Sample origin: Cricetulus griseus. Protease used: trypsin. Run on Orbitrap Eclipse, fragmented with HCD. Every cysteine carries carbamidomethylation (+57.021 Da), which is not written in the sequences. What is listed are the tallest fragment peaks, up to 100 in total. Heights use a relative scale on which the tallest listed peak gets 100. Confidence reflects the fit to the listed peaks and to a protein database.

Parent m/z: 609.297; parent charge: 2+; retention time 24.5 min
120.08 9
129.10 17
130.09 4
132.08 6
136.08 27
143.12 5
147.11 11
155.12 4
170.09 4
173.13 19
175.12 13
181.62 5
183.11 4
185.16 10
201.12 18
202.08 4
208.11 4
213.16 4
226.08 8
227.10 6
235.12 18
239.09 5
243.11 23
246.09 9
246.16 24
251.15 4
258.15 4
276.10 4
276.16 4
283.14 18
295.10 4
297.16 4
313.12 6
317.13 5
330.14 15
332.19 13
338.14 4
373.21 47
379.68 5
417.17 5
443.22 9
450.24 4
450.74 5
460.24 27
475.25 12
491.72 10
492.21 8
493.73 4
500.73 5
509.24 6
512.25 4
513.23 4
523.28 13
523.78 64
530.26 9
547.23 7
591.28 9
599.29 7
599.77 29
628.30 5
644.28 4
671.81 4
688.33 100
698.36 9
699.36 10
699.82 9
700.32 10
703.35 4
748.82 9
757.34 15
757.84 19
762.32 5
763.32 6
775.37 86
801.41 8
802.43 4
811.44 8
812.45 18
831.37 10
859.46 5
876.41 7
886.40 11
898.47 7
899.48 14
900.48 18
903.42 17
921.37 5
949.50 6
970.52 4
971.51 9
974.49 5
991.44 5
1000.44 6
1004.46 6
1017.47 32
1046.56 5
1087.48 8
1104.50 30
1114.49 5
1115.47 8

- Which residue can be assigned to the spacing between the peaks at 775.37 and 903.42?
  The separation is 128.05, consistent with glutamine (Q) at residue mass 128.06.

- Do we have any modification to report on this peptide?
  Modifications to report: none.

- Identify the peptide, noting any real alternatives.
  LSNQSPMSPEK - 99%

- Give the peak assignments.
  688.33 y6, 775.37 y7, 373.21 y3, 1017.47 y9, 1104.50 y10, 460.24 y4, 243.11 int. NQ, 173.13 a2, 201.12 b2, 903.42 y8, 129.10 y1-H2O, 330.14 int. SNQ, 147.11 y1, 886.40 y8-NH3, 591.28 y5, 530.26 b5, 443.22 b4, 1087.48 y10-NH3, 1000.44 y9-NH3, 509.24 y9++, 227.10 int. PE, 417.17 int. SNQS, 500.73 y9-NH3++, 202.08 int. SN, 183.11 b2-H2O, 513.23 b5-NH3, 130.09 y1-NH3, 297.16 b3-H2O, 258.15 y2-H2O, 512.25 b5-H2O, 276.16 y2
Likely also present: GIPHLVTHDAR, charge 2, m/z 608.33; its peaks: 175.12 y1, 246.16 y2, 599.29 y5, 698.36 y6, 811.44 y7, 970.52 b9